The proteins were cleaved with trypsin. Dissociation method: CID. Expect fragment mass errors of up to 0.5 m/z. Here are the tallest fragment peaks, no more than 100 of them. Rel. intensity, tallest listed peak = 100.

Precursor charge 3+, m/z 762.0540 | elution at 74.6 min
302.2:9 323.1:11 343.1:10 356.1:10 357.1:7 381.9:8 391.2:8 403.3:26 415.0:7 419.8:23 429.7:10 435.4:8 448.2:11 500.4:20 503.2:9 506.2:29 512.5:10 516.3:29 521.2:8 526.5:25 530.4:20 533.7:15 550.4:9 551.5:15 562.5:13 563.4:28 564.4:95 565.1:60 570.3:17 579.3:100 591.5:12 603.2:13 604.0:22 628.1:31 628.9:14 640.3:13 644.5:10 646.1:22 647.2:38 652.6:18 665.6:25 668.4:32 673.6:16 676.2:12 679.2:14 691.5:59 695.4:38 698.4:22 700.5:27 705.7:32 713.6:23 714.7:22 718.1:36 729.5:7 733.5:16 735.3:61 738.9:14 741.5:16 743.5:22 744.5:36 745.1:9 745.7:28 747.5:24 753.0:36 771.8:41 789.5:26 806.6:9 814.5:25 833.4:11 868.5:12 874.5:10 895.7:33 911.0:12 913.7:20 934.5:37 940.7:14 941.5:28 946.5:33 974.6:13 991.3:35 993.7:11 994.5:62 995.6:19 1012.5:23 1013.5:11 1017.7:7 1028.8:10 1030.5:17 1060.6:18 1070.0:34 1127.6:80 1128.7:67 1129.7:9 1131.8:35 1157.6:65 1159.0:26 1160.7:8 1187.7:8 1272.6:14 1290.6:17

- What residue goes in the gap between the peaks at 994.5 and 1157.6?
  The residue mass of tyrosine (Y) is 163.1, which matches the gap of 163.1.

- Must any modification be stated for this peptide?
  Modifications to report: none.

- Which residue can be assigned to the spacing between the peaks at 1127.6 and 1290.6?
  The separation is 163.0, consistent with tyrosine (Y) at residue mass 163.1.

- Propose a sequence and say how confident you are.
  AGVHSGDSIAVYPPQSLTEDIK
Certainty: 0.99

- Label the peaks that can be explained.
  403.3 is y7++ | 448.2 is b10++ | 564.4 is y10++ | 579.3 is b12++ | 628.1 is b13++ | 646.1 is y11++ | 695.4 is y12++ | 946.5 is b19-H2O++ | 994.5 is b11 | 995.6 is b11 iso1 | 1030.5 is y9 | 1070.0 is b21++ | 1127.6 is y10 | 1128.7 is y10 iso1 | 1157.6 is b12 | 1290.6 is y11

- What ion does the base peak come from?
  That peak, m/z 579.3, is b12++: the first 12 residues (AGVHSGDSIAVY), charge 2+.